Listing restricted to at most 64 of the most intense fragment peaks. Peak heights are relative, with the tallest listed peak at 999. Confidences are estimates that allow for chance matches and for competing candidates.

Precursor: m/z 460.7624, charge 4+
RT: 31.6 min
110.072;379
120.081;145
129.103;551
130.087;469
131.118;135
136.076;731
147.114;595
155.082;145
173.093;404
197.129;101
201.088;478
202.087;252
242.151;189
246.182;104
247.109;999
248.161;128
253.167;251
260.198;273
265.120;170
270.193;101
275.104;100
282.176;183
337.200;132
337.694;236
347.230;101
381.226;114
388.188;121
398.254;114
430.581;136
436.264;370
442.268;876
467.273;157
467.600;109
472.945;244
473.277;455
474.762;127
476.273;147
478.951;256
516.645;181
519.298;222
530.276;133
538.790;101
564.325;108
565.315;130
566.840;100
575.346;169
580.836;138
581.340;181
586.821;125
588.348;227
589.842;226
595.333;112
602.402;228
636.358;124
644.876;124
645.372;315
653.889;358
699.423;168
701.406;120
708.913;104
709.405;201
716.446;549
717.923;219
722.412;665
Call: EYLQIRPSHNSRLVK (confidence 0.99)
Chemical formula: C81H134N26O23
Theoretical neutral mass: 1839.0115 Da
Error: +4.9 ppm
Intensity explained: 41%
Cleavages seen: 8 of 14
Protein match: Centrosomal protein of 76 kDa (CEP76, Q8TAP6)
Protein's organism: Homo sapiens
Precursor neutral mass: 1839.020 Da
Residues whose order the peaks leave open: E1-Y2, I5-R6, P7-H9, S11-L13
Peak assignments:
110.072;379 (immonium H)
120.081;145 (unassigned)
129.103;551 (y(1)-18)
130.087;469 (y(1)-17)
131.118;135 (unassigned)
136.076;731 (immonium Y)
147.114;595 (y(1))
155.082;145 (unassigned)
173.093;404 (unassigned)
197.129;101 (unassigned)
201.088;478 (unassigned)
202.087;252 (unassigned)
242.151;189 (unassigned)
246.182;104 (y(2))
247.109;999 (unassigned)
248.161;128 (unassigned)
253.167;251 (unassigned)
260.198;273 (unassigned)
265.120;170 (a(2))
270.193;101 (unassigned)
275.104;100 (b(2)-18)
282.176;183 (unassigned)
337.200;132 (unassigned)
337.694;236 (unassigned)
347.230;101 (unassigned)
381.226;114 (unassigned)
388.188;121 (b(3)-18)
398.254;114 (int(QIR))
430.581;136 (unassigned)
436.264;370 (y(11)^3)
442.268;876 (unassigned)
467.273;157 (unassigned)
467.600;109 (unassigned)
472.945;244 (unassigned)
473.277;455 (unassigned)
474.762;127 (unassigned)
476.273;147 (unassigned)
478.951;256 (y(12)^3)
516.645;181 (y(13)^3)
519.298;222 (y(9)^2)
530.276;133 (unassigned)
538.790;101 (unassigned)
564.325;108 (unassigned)
565.315;130 (b(14)^3)
566.840;100 (unassigned)
575.346;169 (unassigned)
580.836;138 (unassigned)
581.340;181 (unassigned)
586.821;125 (unassigned)
588.348;227 (y(10)-18^2)
589.842;226 (unassigned)
595.333;112 (unassigned)
602.402;228 (y(5))
636.358;124 (unassigned)
644.876;124 (unassigned)
645.372;315 (unassigned)
653.889;358 (y(11)^2)
699.423;168 (y(6)-17)
701.406;120 (unassigned)
708.913;104 (y(12)-18^2)
709.405;201 (y(12)-17^2)
716.446;549 (y(6))
717.923;219 (y(12)^2)
722.412;665 (unassigned)

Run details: The sample was taken from Homo sapiens. Proteolysis was carried out with trypsin. Fragmentation | HCD.